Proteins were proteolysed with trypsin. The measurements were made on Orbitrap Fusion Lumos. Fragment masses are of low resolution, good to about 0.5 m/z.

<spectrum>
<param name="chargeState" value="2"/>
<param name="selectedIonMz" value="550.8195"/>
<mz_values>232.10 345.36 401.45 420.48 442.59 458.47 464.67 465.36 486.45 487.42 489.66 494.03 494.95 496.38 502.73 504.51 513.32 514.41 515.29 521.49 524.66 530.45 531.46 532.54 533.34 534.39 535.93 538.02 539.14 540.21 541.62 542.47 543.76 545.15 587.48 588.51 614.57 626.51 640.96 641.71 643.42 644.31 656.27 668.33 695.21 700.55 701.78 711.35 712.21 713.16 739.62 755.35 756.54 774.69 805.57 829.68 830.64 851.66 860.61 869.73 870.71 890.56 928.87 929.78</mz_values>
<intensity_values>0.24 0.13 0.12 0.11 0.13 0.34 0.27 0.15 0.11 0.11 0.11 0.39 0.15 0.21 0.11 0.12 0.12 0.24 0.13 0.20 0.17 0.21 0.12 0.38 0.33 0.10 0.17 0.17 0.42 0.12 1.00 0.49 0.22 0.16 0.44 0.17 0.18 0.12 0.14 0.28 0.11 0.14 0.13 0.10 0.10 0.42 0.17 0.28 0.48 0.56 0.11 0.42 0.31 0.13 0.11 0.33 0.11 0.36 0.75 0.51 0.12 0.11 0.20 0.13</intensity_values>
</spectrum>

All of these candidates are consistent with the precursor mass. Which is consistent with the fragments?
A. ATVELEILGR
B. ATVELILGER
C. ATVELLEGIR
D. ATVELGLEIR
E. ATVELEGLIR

Choice A, ATVELEILGR. b and y ions matched: 14 for A, 8 for B, 10 for C, 9 for D and 10 for E.

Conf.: almost certain, 99%
Ion assignments: [(541.62, "precursor-H2O 2+"), (869.73, "b8"), (587.48, "y5"), (700.55, "y6"), (458.47, "y4"), (829.68, "y7"), (514.41, "b5"), (496.38, "b5-H2O"), (588.51, "y5 iso1"), (345.36, "y3"), (870.71, "b8 iso1"), (401.45, "b4"), (830.64, "y7 iso1"), (643.42, "b6")]